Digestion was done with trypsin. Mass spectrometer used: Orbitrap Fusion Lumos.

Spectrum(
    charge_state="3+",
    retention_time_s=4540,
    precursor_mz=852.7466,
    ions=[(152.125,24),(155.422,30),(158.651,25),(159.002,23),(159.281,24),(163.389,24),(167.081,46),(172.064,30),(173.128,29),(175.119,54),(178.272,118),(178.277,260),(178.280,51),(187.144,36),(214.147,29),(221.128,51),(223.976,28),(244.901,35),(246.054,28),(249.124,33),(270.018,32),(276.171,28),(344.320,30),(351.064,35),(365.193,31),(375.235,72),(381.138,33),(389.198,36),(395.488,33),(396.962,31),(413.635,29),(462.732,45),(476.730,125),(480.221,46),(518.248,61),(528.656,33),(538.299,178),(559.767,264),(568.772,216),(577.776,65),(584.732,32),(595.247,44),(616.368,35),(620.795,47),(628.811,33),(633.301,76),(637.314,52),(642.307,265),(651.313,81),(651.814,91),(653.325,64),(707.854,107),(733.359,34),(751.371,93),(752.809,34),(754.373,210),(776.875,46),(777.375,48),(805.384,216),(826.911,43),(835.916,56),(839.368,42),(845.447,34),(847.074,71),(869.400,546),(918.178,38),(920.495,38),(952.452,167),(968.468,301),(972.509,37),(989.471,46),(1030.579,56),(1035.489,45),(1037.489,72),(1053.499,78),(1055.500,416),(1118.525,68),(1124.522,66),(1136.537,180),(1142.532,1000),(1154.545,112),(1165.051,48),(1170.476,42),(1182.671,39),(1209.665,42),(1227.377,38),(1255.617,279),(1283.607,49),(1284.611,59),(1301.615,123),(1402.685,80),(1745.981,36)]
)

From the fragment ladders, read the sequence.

A neutral mass of 2555.218 Da follows from the precursor at m/z 852.7466 with charge 3+.

y series, read from the C-terminus, beginning at water plus a proton (19.018):
y1 175.119: +156.101 = R
y3 375.235: +200.116 = possibly L/I + S, or T + V
y4 538.299: +163.064 = Y
y5 653.325: +115.026 = D
y6 754.373: +101.048 = T
y7 869.400: +115.027 = D
y8 968.468: +99.068 = V
y9 1055.500: +87.032 = S
y10 1142.532: +87.032 = S
y11 1255.617: +113.085 = L/I
y12 1402.685: +147.068 = F
From the final y ion to the whole peptide (MH+): 1153.54 = a gap, left open

The b ions, taken from the N-terminus, build up from a proton (1.007):
b? 365.193: +364.186 = a gap, left open
b? 480.221: +115.028 = D
b? 595.247: +115.026 = D
b? 805.384: +210.137 = possibly L/I + P
b? 952.452: +147.068 = F
b? 1053.499: +101.047 = T
b? 1154.545: +101.046 = T
b? 1301.615: +147.070 = F

These singly charged ions give only part of the sequence: (364.186 Da)DD(210.137 Da)FTTFLSSVDTDY(200.116 Da)R. Any L could be I.

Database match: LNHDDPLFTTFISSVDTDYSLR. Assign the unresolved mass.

364.186: LNH, 364.186 by calculation
210.137: PL, 210.137 by calculation
200.116: SL, 200.116 by calculation
Its calculated mass is 2555.218 Da, and the precursor gives 2555.218.

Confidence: confident, 99%
Fragment assignments: 175.119 y1, 221.128 internal FT-CO, 249.124 internal FT, 365.193 b3, 375.235 y3, 476.730 b8++, 480.221 b4, 518.248 b9-H2O++, 538.299 y4, 568.772 b10-H2O++, 577.776 b10++, 595.247 b5, 642.307 b11-H2O++, 651.313 b11++, 651.814 b11++ M+1, 653.325 y5, 707.854 b12++, 751.371 b13++, 754.373 y6, 805.384 b7, 847.074 precursor-NH3+++, 869.400 y7, 952.452 b8, 968.468 y8, 1035.489 b9-H2O, 1037.489 y9-H2O, 1053.499 b9, 1055.500 y9, 1124.522 y10-H2O, 1136.537 b10-H2O, 1142.532 y10, 1154.545 b10, 1165.051 y20++, 1255.617 y11, 1283.607 b11-H2O, 1284.611 b11-H2O M+1, 1301.615 b11, 1402.685 y12